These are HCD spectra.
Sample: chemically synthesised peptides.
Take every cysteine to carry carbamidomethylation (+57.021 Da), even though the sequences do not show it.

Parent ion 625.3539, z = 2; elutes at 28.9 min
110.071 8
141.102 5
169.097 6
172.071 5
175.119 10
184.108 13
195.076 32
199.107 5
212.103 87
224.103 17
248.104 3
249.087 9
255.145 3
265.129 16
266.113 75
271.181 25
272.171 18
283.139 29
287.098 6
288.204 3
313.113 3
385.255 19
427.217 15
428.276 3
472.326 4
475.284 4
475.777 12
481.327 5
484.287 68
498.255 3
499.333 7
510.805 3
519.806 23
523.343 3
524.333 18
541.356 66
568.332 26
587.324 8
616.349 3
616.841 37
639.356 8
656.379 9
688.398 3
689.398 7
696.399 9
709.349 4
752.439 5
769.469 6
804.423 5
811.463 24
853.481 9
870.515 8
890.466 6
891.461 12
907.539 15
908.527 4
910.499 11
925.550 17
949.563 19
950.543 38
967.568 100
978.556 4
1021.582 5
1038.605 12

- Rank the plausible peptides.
  NPAPTIDIRPR [secure]

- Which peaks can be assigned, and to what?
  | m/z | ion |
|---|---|
| 141.102 | PA-CO internal |
| 169.097 | PA internal |
| 175.119 | y1 |
| 184.108 | a2 |
| 195.076 | b2-NH3 |
| 199.107 | PT internal |
| 212.103 | b2 |
| 255.145 | a3 |
| 265.129 | b3-H2O |
| 266.113 | b3-NH3 |
| 272.171 | y2 |
| 283.139 | b3 |
| 427.217 | PTID internal |
| 428.276 | y3 |
| 475.284 | y8-H2O 2+ |
| 475.777 | y8-NH3 2+ |
| 484.287 | y8 2+ |
| 510.805 | y9-H2O 2+ |
| 519.806 | y9 2+ |
| 523.343 | y4-H2O |
| 524.333 | y4-NH3 |
| 541.356 | y4 |
| 568.332 | y10 2+ |
| 616.349 | p-H2O 2+ |
| 616.841 | p-NH3 2+ |
| 639.356 | y5-NH3 |
| 656.379 | y5 |
| 696.399 | PTIDIR internal |
| 709.349 | b7 |
| 752.439 | y6-NH3 |
| 769.469 | y6 |
| 804.423 | b8-H2O |
| 853.481 | y7-NH3 |
| 870.515 | y7 |
| 949.563 | y8-H2O |
| 950.543 | y8-NH3 |
| 967.568 | y8 |
| 1021.582 | y9-NH3 |
| 1038.605 | y9 |

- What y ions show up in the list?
  y1, y2, y3, y4, y5, y6, y7, y8, y9 and y10.

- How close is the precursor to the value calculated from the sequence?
  The m/z calculates to 625.3542, so the error is -0.5 ppm.